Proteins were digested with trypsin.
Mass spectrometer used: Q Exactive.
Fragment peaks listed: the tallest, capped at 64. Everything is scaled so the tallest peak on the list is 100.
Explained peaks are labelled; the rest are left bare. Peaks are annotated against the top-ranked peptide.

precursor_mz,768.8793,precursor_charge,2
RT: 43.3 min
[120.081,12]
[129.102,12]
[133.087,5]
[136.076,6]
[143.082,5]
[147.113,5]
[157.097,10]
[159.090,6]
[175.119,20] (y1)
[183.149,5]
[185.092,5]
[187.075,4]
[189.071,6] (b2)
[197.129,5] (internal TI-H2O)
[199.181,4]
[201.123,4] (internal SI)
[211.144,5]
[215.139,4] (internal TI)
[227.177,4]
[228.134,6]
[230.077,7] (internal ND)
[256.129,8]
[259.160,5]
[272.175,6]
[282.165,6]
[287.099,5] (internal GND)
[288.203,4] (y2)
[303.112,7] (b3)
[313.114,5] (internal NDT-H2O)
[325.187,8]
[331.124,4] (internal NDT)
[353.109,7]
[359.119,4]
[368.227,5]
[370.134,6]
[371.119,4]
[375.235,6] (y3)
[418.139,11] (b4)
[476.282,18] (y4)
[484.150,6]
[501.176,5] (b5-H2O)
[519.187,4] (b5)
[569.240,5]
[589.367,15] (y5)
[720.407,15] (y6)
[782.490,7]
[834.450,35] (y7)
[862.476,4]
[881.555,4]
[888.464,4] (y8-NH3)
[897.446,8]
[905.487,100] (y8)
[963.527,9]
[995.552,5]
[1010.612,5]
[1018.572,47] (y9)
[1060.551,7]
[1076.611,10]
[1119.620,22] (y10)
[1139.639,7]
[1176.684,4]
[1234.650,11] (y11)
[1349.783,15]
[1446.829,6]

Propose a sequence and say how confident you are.
MGNDTIANMITSIR - very strong
Probable co-eluting peptide: SPPIEEVIAAGVVPR, charge 2, m/z 767.44; its peaks: b2 185.09, y8 782.49, y9 881.56, y11 1139.64, y13 1349.78, y14 1446.83